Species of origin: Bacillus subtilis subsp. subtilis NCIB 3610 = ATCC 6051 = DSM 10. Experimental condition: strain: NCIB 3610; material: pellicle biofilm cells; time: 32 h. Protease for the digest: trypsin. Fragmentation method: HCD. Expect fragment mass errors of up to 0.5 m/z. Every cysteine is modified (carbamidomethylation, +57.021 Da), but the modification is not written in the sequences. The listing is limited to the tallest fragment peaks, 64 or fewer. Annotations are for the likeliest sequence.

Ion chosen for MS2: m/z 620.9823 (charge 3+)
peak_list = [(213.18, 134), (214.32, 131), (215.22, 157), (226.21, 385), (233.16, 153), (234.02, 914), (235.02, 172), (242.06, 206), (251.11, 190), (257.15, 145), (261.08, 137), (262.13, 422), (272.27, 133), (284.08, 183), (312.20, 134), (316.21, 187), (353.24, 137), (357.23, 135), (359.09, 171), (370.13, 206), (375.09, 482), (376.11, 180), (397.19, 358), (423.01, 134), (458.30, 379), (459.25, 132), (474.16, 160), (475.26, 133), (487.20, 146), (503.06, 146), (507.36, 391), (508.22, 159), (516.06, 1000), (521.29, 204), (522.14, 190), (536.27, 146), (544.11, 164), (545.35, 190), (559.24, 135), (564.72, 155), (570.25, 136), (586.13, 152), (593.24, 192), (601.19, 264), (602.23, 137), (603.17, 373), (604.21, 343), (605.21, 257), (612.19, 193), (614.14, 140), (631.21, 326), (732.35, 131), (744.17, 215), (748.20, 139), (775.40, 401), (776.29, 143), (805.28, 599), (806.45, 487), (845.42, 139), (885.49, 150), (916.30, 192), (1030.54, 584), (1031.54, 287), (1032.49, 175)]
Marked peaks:
m/z 234.02: y2
m/z 262.13: b2
m/z 375.09: b3
m/z 397.19: y3
m/z 516.06: y9++
m/z 544.11: y4
m/z 559.24: y10++
m/z 601.19: y5
m/z 602.23: y5 isotope
m/z 631.21: b5
m/z 744.17: b6 or y13++
m/z 748.20: y6
m/z 805.28: y7
m/z 916.30: y8-NH3
m/z 1030.54: y9
m/z 1031.54: y9 isotope
Candidate peptides:
  NFLQQLSPQGFGFYSK: 99%
Modifications: none
Elemental formula: C88H125N21O24
Calculated monoisotopic mass: 1859.9206 Da
Precursor error: +2.4 ppm
Intensity explained: 40%
Cleavages seen: 11 of 15
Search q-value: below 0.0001
Protein match: Sporulation-delaying protein SdpA (sdpA, O34889)
Location: 26-41
Organism: Bacillus subtilis
Order taken from the database: N1-F2, P8-Q9, S15-K16